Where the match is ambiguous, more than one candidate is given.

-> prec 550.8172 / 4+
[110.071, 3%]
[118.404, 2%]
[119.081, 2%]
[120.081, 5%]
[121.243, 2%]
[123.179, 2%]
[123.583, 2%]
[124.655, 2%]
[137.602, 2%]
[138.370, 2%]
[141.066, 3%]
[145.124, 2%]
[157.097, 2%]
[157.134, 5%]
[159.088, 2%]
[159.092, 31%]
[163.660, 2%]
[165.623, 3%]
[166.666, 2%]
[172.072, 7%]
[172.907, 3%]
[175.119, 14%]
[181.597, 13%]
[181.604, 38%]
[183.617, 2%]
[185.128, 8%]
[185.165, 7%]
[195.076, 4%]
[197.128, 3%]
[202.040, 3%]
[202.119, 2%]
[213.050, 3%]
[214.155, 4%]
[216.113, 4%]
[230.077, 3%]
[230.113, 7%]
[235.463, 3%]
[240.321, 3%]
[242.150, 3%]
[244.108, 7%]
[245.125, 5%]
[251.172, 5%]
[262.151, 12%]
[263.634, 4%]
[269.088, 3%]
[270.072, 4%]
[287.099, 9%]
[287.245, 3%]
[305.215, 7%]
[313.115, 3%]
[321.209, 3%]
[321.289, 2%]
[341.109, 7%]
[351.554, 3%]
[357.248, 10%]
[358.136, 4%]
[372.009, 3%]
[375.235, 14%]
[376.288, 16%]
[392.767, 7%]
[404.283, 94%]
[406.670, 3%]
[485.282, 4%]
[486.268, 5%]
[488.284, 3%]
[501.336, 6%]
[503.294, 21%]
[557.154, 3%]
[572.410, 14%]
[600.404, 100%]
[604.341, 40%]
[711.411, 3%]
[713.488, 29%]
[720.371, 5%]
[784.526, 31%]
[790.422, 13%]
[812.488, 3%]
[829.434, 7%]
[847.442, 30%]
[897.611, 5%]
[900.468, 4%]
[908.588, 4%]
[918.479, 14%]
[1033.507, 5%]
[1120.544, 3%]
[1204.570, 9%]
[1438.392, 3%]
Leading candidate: (+304.21)-VPVIALVGNDAGWTQISR (very strong)
Elemental formula: C93[13C]7H163N25[15N]2O28 | Precursor mass error: +2.7 ppm | Intensity explained: 74% | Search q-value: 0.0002 | Order taken from the database: G8-N9
Peak annotations: VG internal 157.097; IA-CO internal 157.134; W immonium 159.092; GN internal 172.072; y1+ 175.119; IA internal 185.128; PV internal 197.128; TQ-CO internal 202.119; QI-CO internal 214.155; GW-CO internal 216.113; ND internal 230.077; TQ internal 230.113; QI internal 242.150; GW internal 244.108; y2-NH3+ 245.125; y2+ 262.151; GND internal 287.099; intact tag 305.215; GNDA internal 358.136; y3+ 375.235; a1+ 376.288; b1+ 404.283; y4-H2O+ 485.282; y4-NH3+ 486.268; b2+ 501.336; y4+ 503.294; a3+ 572.410; b3+ 600.404; y5+ 604.341; b4+ 713.488; b5+ 784.526; y6+ 790.422; y7-H2O+ 829.434; y7+ 847.442; b6+ 897.611; y8-H2O+ 900.468; y8+ 918.479; y9+ 1033.507; y11+ 1204.570

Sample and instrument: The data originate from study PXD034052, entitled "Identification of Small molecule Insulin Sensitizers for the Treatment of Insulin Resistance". Sample species: Mus musculus. Recorded for this sample: multiplex: pooled TMTpro-16plex channels of mixed experimental conditions. Digestion of the proteins employed trypsin. Acquired on Orbitrap Eclipse with HCD.